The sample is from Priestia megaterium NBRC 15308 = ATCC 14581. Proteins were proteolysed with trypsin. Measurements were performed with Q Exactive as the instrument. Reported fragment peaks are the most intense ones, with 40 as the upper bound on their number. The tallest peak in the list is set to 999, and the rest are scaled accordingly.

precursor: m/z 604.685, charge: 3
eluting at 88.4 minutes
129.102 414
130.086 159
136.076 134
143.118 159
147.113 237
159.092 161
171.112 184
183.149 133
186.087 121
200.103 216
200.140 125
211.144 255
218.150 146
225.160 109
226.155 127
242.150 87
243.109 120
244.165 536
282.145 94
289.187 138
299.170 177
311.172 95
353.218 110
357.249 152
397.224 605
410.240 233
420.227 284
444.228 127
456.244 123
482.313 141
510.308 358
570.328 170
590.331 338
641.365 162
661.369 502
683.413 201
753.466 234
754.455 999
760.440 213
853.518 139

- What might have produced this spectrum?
  IGKGDVLAVAQVAGIMAAK
Conf.: firm, 99%

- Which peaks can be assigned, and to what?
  {"754.455": "b8", "661.369": "y7", "129.102": "y1-H2O", "590.331": "y6", "420.227": "y4", "147.113": "y1", "200.103": "internal AQ", "760.440": "y8", "683.413": "b7", "171.112": "b2", "299.170": "internal VAQ", "570.328": "b6", "143.118": "a2", "130.086": "y1-NH3", "218.150": "y2", "853.518": "b9", "289.187": "y3", "200.140": "y2-H2O", "242.150": "internal AVA"}

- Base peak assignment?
  m/z 754.455 is labelled b8, which refers to the first 8 residues (IGKGDVLA), charge 1+.

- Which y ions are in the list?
  y1, y2, y3, y4, y6, y7 and y8.

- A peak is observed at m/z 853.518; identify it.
  Peak m/z 853.518 -> b9: the first 9 residues (IGKGDVLAV), charge 1+.

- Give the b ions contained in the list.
  b2, b6, b7, b8 and b9.